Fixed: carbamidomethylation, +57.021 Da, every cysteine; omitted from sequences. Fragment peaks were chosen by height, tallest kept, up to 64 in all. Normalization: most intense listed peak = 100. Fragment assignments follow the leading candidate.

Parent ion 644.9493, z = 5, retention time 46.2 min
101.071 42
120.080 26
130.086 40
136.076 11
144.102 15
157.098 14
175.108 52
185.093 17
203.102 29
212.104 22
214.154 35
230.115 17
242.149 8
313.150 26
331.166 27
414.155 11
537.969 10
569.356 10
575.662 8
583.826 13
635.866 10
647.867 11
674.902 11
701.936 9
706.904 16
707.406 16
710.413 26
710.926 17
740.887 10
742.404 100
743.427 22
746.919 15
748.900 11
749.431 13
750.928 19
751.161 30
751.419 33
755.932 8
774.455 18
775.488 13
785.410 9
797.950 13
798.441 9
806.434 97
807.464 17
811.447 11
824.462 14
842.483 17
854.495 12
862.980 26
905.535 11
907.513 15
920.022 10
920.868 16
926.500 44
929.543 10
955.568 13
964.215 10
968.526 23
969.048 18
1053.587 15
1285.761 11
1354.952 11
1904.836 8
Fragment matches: y(12)^2 742.404 | y(13)^2 +Q 806.434 | y(13)^3 537.969 | y(14)^2 +L 862.980 | y(14)^3 575.662 | y(16)^2 +PN 968.526 | y(23)^3 926.500 | y(24)^3 +I 964.215 | b(2) +TT 203.102 | b(3) +Q 331.166 | b(13)^2 748.900 | y(1)-NH3 130.086 | y(12)-CH4SO^2 710.413 | b(2)-H2O 185.093 | b(3)-H2O 313.150 | a(2) 175.108 | internal-PN 212.104 | internal-QI-CO 214.154 | internal-TQ 230.115 | internal-QI 242.149 | immonium Q 101.071 | immonium Y 136.076
Assignment: TTQIGCLLRLEPNLQAQM(ox)YRLTLRTSK - highly likely
Chemical formula: C138H238N42O42S2
Theoretical neutral mass: 3219.7220 Da
Source protein: AP-2 complex subunit alpha-2 (AP2A2, O94973)
Measured neutral mass: 3219.710 Da

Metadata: Sample species: Homo sapiens. The digest was prepared with trypsin. Tandem mass spectra were obtained by HCD.